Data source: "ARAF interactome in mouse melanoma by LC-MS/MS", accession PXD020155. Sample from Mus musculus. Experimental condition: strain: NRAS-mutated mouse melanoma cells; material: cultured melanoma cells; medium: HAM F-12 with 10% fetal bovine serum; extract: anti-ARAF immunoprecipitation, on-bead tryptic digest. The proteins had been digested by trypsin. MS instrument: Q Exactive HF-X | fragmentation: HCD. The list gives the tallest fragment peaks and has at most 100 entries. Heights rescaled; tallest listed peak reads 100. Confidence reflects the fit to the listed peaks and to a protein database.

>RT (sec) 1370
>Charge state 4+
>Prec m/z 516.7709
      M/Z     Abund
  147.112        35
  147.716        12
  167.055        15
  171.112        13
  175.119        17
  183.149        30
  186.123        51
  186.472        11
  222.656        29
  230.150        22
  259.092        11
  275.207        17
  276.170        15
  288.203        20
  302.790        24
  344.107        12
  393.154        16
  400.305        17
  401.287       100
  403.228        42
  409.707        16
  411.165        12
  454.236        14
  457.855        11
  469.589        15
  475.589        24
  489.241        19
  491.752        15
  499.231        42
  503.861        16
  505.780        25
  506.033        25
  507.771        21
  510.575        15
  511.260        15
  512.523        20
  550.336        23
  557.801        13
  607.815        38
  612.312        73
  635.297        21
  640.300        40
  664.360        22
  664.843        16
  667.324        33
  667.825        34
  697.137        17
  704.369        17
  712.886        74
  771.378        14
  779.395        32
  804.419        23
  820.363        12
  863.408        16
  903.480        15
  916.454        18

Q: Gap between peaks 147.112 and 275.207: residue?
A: Peak-to-peak difference 128.095; matches lysine (K), residue mass 128.095.

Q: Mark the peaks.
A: 147.11 -> y1 +K, 275.21 -> y2 +K, 550.34 -> y5 +GAF, 779.40 -> y7 +ND, 916.45 -> y8 +H, 607.82 -> y11^2 +GLQ, 664.36 -> y12^2 +L, 712.89 -> y13^2 +P, 475.59 -> y13^3, 612.31 -> y17^3, 230.15 -> b2 +TK, 640.30 -> b6, 454.24 -> b9^2 +PLG, 704.37 -> y13-NH3^2, 512.52 -> precursor-NH3^4, 411.17 -> int(DASH)

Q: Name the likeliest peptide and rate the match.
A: TKDASHPLGLQHNDGAFKK (confidence 99%)

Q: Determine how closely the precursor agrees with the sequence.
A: Calc. m/z 516.7710, error -0.2 ppm.

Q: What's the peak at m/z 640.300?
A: The peak at m/z 640.300 is b6: the first 6 residues (TKDASH), charge 1+.

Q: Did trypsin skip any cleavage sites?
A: 2 (after K2 and K18).

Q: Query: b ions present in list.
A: b2, b6 and b9.